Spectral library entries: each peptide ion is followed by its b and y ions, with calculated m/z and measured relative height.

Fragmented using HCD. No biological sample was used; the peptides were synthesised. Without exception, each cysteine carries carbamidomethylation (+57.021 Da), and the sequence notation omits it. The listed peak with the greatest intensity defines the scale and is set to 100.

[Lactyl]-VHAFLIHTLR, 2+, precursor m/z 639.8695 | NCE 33
pic 175.119 / 31 y1
pic 288.203 / 8 y2
pic 309.156 / 97 b2
pic 380.193 / 51 b3
pic 389.251 / 12 y3
pic 485.795 / 3 y8²⁺
pic 526.310 / 26 y4
pic 527.261 / 23 b4
pic 554.325 / 33 y9²⁺
pic 639.394 / 33 y5
pic 640.345 / 9 b5
pic 752.478 / 39 y6
pic 899.546 / 93 y7
pic 970.583 / 100 y8
pic 1107.642 / 7 y9

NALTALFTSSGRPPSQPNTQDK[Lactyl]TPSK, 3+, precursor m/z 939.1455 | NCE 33
pic 147.113 / 9 y1
pic 186.087 / 36 b2
pic 234.145 / 13 y2
pic 299.171 / 41 b3
pic 331.198 / 100 y3
pic 400.219 / 13 b4
pic 432.245 / 25 y4
pic 471.256 / 14 b5
pic 584.340 / 9 b6
pic 594.299 / 8 y10²⁺
pic 632.361 / 22 y5
pic 747.388 / 8 y6
pic 798.897 / 23 y14²⁺
pic 905.458 / 16 y16²⁺
pic 948.974 / 17 y17²⁺
pic 992.490 / 40 y18²⁺
pic 1035.024 / 5 b20²⁺
pic 1043.014 / 70 y19²⁺
pic 1116.548 / 83 y20²⁺
pic 1173.090 / 39 y21²⁺
pic 1187.590 / 18 y10
pic 1208.609 / 31 y22²⁺
pic 1219.643 / 10 b12
pic 1259.133 / 45 y23²⁺
pic 1316.696 / 12 b13
pic 1596.786 / 11 y14

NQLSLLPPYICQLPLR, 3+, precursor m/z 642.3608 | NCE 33
pic 175.119 / 16 y1
pic 193.132 / 1 y3²⁺
pic 243.109 / 33 b2
pic 288.203 / 2 y2
pic 356.193 / 25 b3
pic 385.256 / 38 y3
pic 393.718 / 6 y6²⁺
pic 443.225 / 8 b4
pic 498.340 / 21 y4
pic 556.309 / 10 b5
pic 580.318 / 22 y9²⁺
pic 626.398 / 28 y5
pic 628.845 / 100 y10²⁺
pic 669.393 / 27 b6
pic 766.446 / 6 b7
pic 786.429 / 84 y6
pic 863.499 / 1 b8
pic 899.513 / 61 y7
pic 1026.562 / 6 b9
pic 1062.576 / 29 y8
pic 1139.646 / 1 b10
pic 1159.629 / 67 y9
pic 1256.682 / 24 y10

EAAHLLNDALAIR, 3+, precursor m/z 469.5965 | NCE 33
pic 175.119 / 52 y1
pic 180.124 / 1 y3²⁺
pic 201.087 / 1 b2
pic 205.095 / 2 b4²⁺
pic 236.666 / 2 y4²⁺
pic 288.203 / 20 y2
pic 359.240 / 100 y3
pic 409.183 / 10 b4
pic 432.714 / 2 b8²⁺
pic 472.324 / 93 y4
pic 522.267 / 13 b5
pic 543.361 / 25 y5
pic 568.333 / 2 y10²⁺
pic 635.351 / 6 b6
pic 658.388 / 14 y6
pic 749.394 / 2 b7
pic 772.431 / 9 y7
pic 864.421 / 12 b8
pic 885.515 / 3 y8
pic 935.458 / 5 b9
pic 998.599 / 3 y9

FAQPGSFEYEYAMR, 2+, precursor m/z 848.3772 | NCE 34
pic 175.119 / 7 y1
pic 219.113 / 13 b2
pic 306.159 / 2 y2
pic 347.171 / 7 b3
pic 377.197 / 4 y3
pic 540.260 / 12 y4
pic 669.302 / 7 y5
pic 675.295 / 9 y11²⁺
pic 832.366 / 21 y6
pic 961.408 / 17 y7
pic 1108.477 / 13 y8
pic 1195.509 / 11 y9
pic 1252.530 / 23 y10
pic 1319.558 / 1 b11
pic 1349.583 / 100 y11
pic 1477.642 / 1 y12
pic 1548.679 / 1 y13

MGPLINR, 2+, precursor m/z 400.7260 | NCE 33
pic 175.119 / 60 y1
pic 189.069 / 8 b2
pic 286.122 / 9 b3
pic 289.162 / 21 y2
pic 306.695 / 40 y5²⁺
pic 335.206 / 2 y6²⁺
pic 402.246 / 88 y3
pic 515.330 / 99 y4
pic 612.383 / 43 y5
pic 669.404 / 100 y6

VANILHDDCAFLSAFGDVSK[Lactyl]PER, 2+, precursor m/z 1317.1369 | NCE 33
pic 171.113 / 25 b2
pic 175.119 / 37 y1
pic 285.156 / 100 b3
pic 398.240 / 61 b4
pic 401.214 / 57 y3
pic 511.324 / 11 b5
pic 648.383 / 21 b6
pic 688.362 / 13 y5
pic 763.410 / 19 b7
pic 787.431 / 60 y6
pic 878.437 / 13 b8
pic 959.479 / 31 y8
pic 1106.548 / 20 y9
pic 1177.585 / 20 y10
pic 1264.617 / 46 y11
pic 1377.701 / 21 y12
pic 1524.769 / 21 y13

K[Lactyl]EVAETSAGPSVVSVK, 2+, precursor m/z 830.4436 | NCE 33
pic 147.113 / 20 y1
pic 246.181 / 6 y2
pic 330.166 / 100 b2
pic 333.213 / 24 y3
pic 429.234 / 81 b3
pic 432.282 / 24 y4
pic 500.271 / 15 b4
pic 531.350 / 8 y5
pic 629.314 / 7 b5
pic 664.341 / 2 b13²⁺
pic 715.435 / 28 y7
pic 772.456 / 50 y8
pic 843.493 / 31 y9
pic 888.431 / 12 b8
pic 930.525 / 44 y10
pic 1031.573 / 54 y11
pic 1160.616 / 47 y12
pic 1231.653 / 72 y13
pic 1330.721 / 39 y14
pic 1459.764 / 9 y15

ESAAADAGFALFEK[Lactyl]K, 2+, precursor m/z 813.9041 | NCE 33
pic 147.113 / 100 y1
pic 217.082 / 56 b2
pic 288.119 / 40 b3
pic 347.229 / 83 y2
pic 359.156 / 25 b4
pic 476.271 / 50 y3
pic 545.220 / 11 b6
pic 623.340 / 61 y4
pic 736.424 / 39 y5
pic 807.461 / 49 y6
pic 954.529 / 27 y7
pic 1011.551 / 72 y8
pic 1151.537 / 10 b12
pic 1197.615 / 74 y10
pic 1268.652 / 49 y11

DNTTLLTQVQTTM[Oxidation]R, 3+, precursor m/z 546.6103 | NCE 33
pic 175.119 / 45 y1
pic 212.105 / 13 y3²⁺
pic 230.077 / 100 b2
pic 322.154 / 4 y2
pic 326.658 / 3 y5²⁺
pic 331.125 / 7 b3
pic 376.192 / 1 y6²⁺
pic 423.202 / 15 y3
pic 432.173 / 5 b4
pic 440.221 / 2 y7²⁺
pic 490.745 / 2 y8²⁺
pic 524.250 / 45 y4
pic 545.257 / 9 b5
pic 547.287 / 1 y9²⁺
pic 652.308 / 54 y5
pic 658.341 / 5 b6
pic 751.377 / 32 y6
pic 759.388 / 5 b7
pic 879.435 / 9 y7
pic 887.447 / 3 b8
pic 980.483 / 13 y8
pic 1093.567 / 4 y9